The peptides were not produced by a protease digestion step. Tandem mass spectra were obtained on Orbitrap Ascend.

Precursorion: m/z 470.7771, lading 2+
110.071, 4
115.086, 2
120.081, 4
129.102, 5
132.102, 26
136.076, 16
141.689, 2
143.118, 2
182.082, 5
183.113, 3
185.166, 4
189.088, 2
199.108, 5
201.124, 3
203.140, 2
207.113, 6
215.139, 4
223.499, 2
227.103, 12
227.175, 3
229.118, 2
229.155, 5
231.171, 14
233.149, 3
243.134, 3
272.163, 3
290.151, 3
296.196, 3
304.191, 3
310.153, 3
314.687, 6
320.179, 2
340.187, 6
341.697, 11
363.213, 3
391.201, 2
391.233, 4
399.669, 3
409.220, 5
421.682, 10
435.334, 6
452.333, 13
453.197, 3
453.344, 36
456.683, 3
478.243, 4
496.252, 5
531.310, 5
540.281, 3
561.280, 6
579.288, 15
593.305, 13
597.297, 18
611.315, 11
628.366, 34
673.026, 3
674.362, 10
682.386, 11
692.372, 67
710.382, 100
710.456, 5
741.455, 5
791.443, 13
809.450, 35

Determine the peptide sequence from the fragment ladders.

Precursor m/z = 470.7771, charge = 2+, neutral mass = 939.540 Da.

The b-ion series, read from the N-terminus, with a start of 1.007 (one proton):
b? 272.163: +271.156 = residues left unassigned
b? 409.220: +137.057 = H
b? 496.252: +87.032 = S
b? 597.297: +101.045 = T
b? 710.382: +113.085 = L/I
b? 809.450: +99.068 = V
From the final b ion to the whole peptide (MH+ minus water): 113.09 = L/I

What the steps support is (271.156 Da)HSTLVL; they leave the rest open. L is written for L/I.

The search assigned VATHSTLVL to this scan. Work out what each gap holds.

271.156 = VAT (calculated 271.153)
Its calculated mass is 939.539 Da, and the precursor gives 939.540.

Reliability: secure
Ions assigned: y1 = 132.102, y2 = 231.171, b3 = 272.163, b4 = 409.220, b5 = 496.252, b6 = 597.297, b7 = 710.382, b8 = 809.450, b5-H2O = 478.243, b6-H2O = 579.288, b6-H2O++ = 290.151, b7-H2O = 692.372, b8-H2O = 791.443, a2 = 143.118, a7 = 682.386, int ST = 189.088, int TL = 215.139, int ATH = 310.153, imm(H) = 110.071